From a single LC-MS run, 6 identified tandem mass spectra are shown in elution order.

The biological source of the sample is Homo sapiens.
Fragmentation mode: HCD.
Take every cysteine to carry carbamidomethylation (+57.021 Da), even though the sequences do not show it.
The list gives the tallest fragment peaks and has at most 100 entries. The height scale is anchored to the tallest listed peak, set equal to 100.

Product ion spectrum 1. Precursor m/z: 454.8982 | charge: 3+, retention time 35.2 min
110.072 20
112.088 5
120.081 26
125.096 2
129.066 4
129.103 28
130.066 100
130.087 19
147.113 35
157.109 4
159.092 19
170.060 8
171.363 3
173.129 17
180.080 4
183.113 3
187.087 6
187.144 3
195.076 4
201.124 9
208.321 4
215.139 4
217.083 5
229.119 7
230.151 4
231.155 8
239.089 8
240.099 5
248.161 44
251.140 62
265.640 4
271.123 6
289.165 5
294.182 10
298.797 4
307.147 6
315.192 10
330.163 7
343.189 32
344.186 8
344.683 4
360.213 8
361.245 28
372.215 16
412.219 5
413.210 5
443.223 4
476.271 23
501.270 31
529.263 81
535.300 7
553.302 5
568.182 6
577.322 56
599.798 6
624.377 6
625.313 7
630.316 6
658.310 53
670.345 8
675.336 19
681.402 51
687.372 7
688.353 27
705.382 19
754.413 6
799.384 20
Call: RWWEQTDLTK [secure]
Modified residues: none
Chemical formula: C62H91N17O18
Calculated monoisotopic mass: 1361.6728 Da
Stretches of unproven order: R1-W2
Explained peaks: 112.088 = immonium R-NH3, 129.103 = y1-H2O, 130.087 = y1-NH3, 147.113 = y1, 159.092 = immonium W, 187.144 = LT-CO internal, 201.124 = DL-CO internal, 215.139 = LT internal, 217.083 = TD internal, 229.119 = DL internal, 230.151 = y2-H2O, 248.161 = y2, 289.165 = y5^2, 315.192 = a2, 343.189 = b2, 344.186 = y6-H2O^2, 344.683 = y6-NH3^2, 361.245 = y3, 476.271 = y4, 501.270 = a3, 529.263 = b3, 577.322 = y5, 630.316 = a4, 658.310 = b4, 687.372 = y6-H2O, 688.353 = y6-NH3, 705.382 = y6

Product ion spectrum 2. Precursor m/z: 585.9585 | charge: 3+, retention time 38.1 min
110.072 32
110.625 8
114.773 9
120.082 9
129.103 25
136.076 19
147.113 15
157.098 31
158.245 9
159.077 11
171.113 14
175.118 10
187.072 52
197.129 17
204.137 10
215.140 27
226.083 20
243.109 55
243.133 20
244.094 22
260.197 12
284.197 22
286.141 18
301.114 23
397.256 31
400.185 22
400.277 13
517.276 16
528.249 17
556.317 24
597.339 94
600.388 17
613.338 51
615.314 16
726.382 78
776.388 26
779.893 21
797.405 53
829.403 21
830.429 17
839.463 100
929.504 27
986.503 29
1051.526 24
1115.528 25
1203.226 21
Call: VGENQIEM(ox)LEAEHLK [secure]
Modified residues: oxidation on M8
Chemical formula: C74H122N20O27S
Calculated monoisotopic mass: 1754.8509 Da
Stretches of unproven order: V1-G2, A11-E12
Explained peaks: 110.072 = immonium H, 129.103 = a2, 147.113 = y1, 157.098 = b2, 159.077 = GE-CO internal, 187.072 = GE internal, 215.140 = IE-CO internal, 226.083 = EN-H2O internal, 243.109 = NQ internal, 243.133 = IE internal, 244.094 = EN internal, 260.197 = y2, 286.141 = b3, 301.114 = GEN internal, 397.256 = y3, 400.185 = b4, 528.249 = b5, 597.339 = y5, 726.382 = y6, 839.463 = y7, 986.503 = y8, 1115.528 = y9

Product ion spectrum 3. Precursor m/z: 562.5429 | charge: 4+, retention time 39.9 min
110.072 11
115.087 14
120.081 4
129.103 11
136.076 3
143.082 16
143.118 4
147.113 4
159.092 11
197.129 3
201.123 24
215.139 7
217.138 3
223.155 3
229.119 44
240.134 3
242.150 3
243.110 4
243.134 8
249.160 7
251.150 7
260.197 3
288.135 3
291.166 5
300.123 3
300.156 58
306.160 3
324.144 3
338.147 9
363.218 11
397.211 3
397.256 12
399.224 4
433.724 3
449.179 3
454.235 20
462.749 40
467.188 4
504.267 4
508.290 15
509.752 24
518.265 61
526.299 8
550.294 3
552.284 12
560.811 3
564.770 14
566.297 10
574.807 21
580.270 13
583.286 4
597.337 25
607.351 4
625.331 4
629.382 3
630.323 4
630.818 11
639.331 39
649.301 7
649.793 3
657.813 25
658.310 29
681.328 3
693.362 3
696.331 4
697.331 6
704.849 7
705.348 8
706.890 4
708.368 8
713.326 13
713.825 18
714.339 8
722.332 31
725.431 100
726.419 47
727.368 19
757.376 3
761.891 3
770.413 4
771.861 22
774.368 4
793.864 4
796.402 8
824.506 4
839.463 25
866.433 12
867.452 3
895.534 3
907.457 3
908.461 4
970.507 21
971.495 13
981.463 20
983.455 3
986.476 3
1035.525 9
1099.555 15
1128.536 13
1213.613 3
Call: KELHVGENQIEMLEAEHLK [secure]
Modified residues: none
Chemical formula: C97H159N27O32S
Calculated monoisotopic mass: 2246.1365 Da
Stretches of unproven order: K1-H4, G6-E7, L13-E14
Explained peaks: 110.072 = immonium H, 129.103 = y1-H2O, 147.113 = y1, 240.134 = b2-H2O, 260.197 = y2, 338.147 = AEH internal, 397.211 = b7^2, 397.256 = y3, 454.235 = b8^2, 467.188 = EAEH internal, 508.290 = b4, 509.752 = b9-NH3^2, 518.265 = b9^2, 526.299 = y4, 566.297 = b10-NH3^2, 574.807 = b10^2, 597.337 = y5, 607.351 = b5, 630.323 = b11-H2O^2, 630.818 = b11-NH3^2, 639.331 = b11^2, 696.331 = b12-NH3^2, 704.849 = b12^2, 705.348 = b12^2 iso1, 708.368 = y6-H2O, 839.463 = y7, 907.457 = b8, 970.507 = y8, 1035.525 = b9, 1099.555 = y9

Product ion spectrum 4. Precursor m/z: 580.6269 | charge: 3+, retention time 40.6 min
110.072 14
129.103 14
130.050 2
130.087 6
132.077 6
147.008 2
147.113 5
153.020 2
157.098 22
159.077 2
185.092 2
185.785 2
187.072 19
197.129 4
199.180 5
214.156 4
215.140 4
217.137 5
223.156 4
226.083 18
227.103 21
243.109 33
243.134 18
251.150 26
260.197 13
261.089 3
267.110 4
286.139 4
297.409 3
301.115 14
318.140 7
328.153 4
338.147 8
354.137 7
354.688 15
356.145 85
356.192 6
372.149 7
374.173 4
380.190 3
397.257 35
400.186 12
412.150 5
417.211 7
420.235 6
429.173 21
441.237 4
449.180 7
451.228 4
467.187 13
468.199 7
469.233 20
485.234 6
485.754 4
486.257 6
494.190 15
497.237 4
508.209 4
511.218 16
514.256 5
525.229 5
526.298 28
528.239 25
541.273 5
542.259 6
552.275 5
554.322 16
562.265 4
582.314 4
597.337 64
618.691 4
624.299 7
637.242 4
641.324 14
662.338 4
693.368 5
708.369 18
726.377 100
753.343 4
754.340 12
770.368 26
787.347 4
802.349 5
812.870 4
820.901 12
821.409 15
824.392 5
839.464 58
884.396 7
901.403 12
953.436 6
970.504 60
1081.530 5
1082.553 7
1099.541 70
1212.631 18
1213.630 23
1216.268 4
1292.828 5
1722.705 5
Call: VGENQIEMLEAEHLK [secure]
Modified residues: none
Chemical formula: C74H122N20O26S
Calculated monoisotopic mass: 1738.8560 Da
Stretches of unproven order: none
Explained peaks: 110.072 = immonium H, 129.103 = a2, 130.087 = y1-NH3, 147.113 = y1, 157.098 = b2, 159.077 = GE-CO internal, 187.072 = GE internal, 215.140 = IE-CO internal, 223.156 = HL-CO internal, 243.109 = NQ internal, 243.134 = IE internal, 251.150 = HL internal, 260.197 = y2, 261.089 = EM internal, 267.110 = EH internal, 286.139 = b3, 301.115 = GEN internal, 338.147 = AEH internal, 354.688 = y6-H2O^2, 356.192 = NQI internal, 372.149 = ENQ internal, 374.173 = IEM internal, 380.190 = EHL internal, 397.257 = y3, 400.186 = b4, 420.235 = y7^2, 429.173 = GENQ internal, 451.228 = AEHL internal, 467.187 = EAEH internal, 485.234 = ENQI internal, 485.754 = y8^2, 511.218 = b5-NH3, 526.298 = y4, 528.239 = b5, 541.273 = y9-H2O^2, 597.337 = y5, 624.299 = b6-NH3, 641.324 = b6, 662.338 = y11-NH3^2, 708.369 = y6-H2O, 726.377 = y6, 753.343 = b7-NH3, 770.368 = b7, 820.901 = y14^2, 821.409 = y14^2 iso1, 839.464 = y7, 901.403 = b8, 970.504 = y8, 1081.530 = y9-H2O, 1099.541 = y9, 1212.631 = y10, 1213.630 = y10 iso1

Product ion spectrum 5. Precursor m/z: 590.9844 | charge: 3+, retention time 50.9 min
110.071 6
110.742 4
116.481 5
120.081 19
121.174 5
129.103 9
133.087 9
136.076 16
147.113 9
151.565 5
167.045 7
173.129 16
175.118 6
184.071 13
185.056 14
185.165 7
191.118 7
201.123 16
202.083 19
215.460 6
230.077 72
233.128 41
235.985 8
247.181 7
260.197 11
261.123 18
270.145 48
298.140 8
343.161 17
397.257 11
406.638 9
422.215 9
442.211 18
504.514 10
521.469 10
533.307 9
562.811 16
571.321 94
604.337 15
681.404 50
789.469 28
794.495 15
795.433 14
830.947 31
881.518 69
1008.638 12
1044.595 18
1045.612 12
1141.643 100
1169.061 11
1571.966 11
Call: NDISSLPYSLGNLHLK [secure]
Modified residues: none
Chemical formula: C79H127N21O25
Calculated monoisotopic mass: 1769.9312 Da
Stretches of unproven order: N1-D2, S4-L6, G11-L13
Explained peaks: 110.071 = immonium H, 129.103 = y1-H2O, 136.076 = immonium Y, 147.113 = y1, 173.129 = IS-CO internal, 201.123 = IS internal, 202.083 = a2, 230.077 = b2, 233.128 = PY-CO internal, 260.197 = y2, 261.123 = PY internal, 343.161 = b3, 397.257 = y3, 422.215 = GNLH internal, 562.811 = y10-NH3^2, 571.321 = y10^2, 681.404 = y6, 794.495 = y7, 881.518 = y8, 1044.595 = y9, 1141.643 = y10

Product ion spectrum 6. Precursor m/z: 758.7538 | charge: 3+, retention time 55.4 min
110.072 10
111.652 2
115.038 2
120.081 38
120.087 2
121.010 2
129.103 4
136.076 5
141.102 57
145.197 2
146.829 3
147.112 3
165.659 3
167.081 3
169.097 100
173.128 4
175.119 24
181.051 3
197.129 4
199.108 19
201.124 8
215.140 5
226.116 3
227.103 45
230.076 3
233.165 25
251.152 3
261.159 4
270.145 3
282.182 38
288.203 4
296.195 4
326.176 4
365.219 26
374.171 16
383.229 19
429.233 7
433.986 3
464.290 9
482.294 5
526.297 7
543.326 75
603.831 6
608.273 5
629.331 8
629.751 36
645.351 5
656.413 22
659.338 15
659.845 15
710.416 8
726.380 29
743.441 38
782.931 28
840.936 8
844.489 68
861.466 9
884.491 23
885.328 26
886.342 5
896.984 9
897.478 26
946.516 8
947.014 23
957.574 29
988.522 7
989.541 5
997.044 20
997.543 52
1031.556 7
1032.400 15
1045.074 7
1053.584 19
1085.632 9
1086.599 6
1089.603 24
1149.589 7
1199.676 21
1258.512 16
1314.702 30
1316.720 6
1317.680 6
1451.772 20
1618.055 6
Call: PALTVLDIHDNQLTSLPSAIR [secure]
Modified residues: none
Chemical formula: C100H168N28O32
Calculated monoisotopic mass: 2273.2379 Da
Stretches of unproven order: P1-A2, L6-D7, P17-A19
Explained peaks: 110.072 = immonium H, 141.102 = a2, 169.097 = b2, 173.128 = TV-CO internal, 175.119 = y1, 197.129 = LT-H2O internal, 201.124 = TV internal, 215.140 = LT internal, 230.076 = DN internal, 251.152 = IH internal, 282.182 = b3, 288.203 = y2, 365.219 = b4-H2O, 383.229 = b4, 429.233 = TVLD internal, 464.290 = b5-H2O, 482.294 = b5, 526.297 = y5-NH3, 543.326 = y5, 656.413 = y6, 659.338 = b12^2, 659.845 = b12^2 iso1, 726.380 = y13^2, 743.441 = y7, 782.931 = y14^2, 844.489 = y8, 896.984 = y16^2, 946.516 = y17^2, 957.574 = y9, 988.522 = y18-NH3^2, 997.044 = y18^2, 1045.074 = y19-NH3^2, 1053.584 = y19^2, 1085.632 = y10, 1199.676 = y11, 1314.702 = y12, 1317.680 = b12, 1451.772 = y13